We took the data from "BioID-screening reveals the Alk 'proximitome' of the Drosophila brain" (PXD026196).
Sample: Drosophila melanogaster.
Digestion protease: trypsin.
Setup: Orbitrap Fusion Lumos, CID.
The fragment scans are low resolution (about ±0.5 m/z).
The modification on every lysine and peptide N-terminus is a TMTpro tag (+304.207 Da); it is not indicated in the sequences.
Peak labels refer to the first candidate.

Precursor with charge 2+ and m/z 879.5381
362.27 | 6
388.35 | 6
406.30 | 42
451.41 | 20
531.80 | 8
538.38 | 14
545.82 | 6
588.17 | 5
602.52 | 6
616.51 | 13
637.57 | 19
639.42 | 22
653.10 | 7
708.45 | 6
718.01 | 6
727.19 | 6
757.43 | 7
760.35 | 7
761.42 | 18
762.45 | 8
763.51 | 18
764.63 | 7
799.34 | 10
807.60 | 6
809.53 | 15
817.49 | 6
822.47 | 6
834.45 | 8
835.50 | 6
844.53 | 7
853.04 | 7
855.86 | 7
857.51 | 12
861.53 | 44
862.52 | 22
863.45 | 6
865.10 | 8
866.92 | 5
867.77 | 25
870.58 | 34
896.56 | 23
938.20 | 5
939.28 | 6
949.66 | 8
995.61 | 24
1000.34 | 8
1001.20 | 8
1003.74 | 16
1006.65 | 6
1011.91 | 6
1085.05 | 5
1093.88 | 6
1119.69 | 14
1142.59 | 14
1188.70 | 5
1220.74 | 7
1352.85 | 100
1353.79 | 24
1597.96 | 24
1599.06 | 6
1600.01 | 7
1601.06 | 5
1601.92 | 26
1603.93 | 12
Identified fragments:
y1	451.41
y2	538.38
y3	639.42
y5	809.53
y6	896.56
y7	995.61
y8	1142.59
y10	1352.85
b1	406.30
b3	616.51
b4	763.51
b6	949.66
b7	1006.65
b8	1119.69
b9	1220.74
b5-H2O	844.53
parent-H2O++	870.58
b4 isotope	764.63
y10 isotope	1353.79
Peptide matches:
* TPLFVSGLTSK (99%)
Mods: only the fixed ones; Chemical formula: C69[13C]14H138N14[15N]4O22; Calculated mass: 1757.0584 Da; Mass error: +1.8 ppm; Bond coverage: 9 of 10; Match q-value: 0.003